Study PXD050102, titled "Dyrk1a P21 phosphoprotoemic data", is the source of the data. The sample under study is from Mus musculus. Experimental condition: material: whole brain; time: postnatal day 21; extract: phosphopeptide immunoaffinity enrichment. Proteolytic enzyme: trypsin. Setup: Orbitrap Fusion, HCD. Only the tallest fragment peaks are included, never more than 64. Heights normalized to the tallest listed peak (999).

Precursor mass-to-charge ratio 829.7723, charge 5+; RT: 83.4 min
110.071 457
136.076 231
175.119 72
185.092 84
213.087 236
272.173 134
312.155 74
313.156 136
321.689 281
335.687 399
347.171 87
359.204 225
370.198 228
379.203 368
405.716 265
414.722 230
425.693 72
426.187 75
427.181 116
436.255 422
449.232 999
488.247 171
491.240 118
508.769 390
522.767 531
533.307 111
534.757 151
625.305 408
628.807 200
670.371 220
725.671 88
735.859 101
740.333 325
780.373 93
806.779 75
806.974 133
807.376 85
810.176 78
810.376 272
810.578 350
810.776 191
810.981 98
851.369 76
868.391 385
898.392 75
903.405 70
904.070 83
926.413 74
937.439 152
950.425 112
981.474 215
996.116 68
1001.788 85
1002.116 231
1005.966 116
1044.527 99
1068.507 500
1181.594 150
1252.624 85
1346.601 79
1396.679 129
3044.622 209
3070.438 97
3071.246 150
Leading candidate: [TMTpro]-MPHSAS[Phospho]FPDVDTTSNYHAQDYGSALSLQDHESPR, low, 55% / [TMTpro]-MPHS[Phospho]ASFPDVDTTSNYHAQDYGSALSLQDHESPR, low, 45%
Protein: Sorbin and SH3 domain-containing protein 2 (Sorbs2, Q3UTJ2)
Observed mass: 4143.825 Da
What each peak is for the first candidate: immonium H 110.071 | immonium Y 136.076 | y1 175.119 | internal SP 185.092 | internal PD 213.087 | y2 272.173 | internal PDV 312.155 | y5^2+ 313.156 | b3^2+ 335.687 | y3 359.204 | b4-H2O^2+ 370.198 | b4^2+ 379.203 | b5-H2O^2+ 405.716 | b5^2+ 414.722 | y7-H2O^2+ 425.693 | y7-NH3^2+ 426.187 | internal PDVD 427.181 | b1 436.255 | b6-H3PO4^2+ 449.232 | y4 488.247 | y8^2+ 491.240 | b7-H3PO4^2+ 522.767 | b2 533.307 | y9^2+ 534.757 | y5 625.305 | b9-H3PO4^2+ 628.807 | b3 670.371 | b11-H3PO4^2+ 735.859 | y6 740.333 | y14^2+ 780.373 | precursor-H3PO4^5+ 810.176 | precursor-H3PO4^5+ 13C 810.376 | precursor-H3PO4^5+ 13C2 810.578 | precursor-H3PO4^5+ 13C3 810.776 | y7-NH3 851.369 | y7 868.391 | y17^2+ 937.439 | y8 981.474 | y27^3+ 1001.788 | y27^3+ 13C 1002.116 | y18^2+ 1005.966 | b7-H3PO4 1044.527 | y9 1068.507 | y10 1181.594 | y11 1252.624 | y24^2+ 1346.601 | y13 1396.679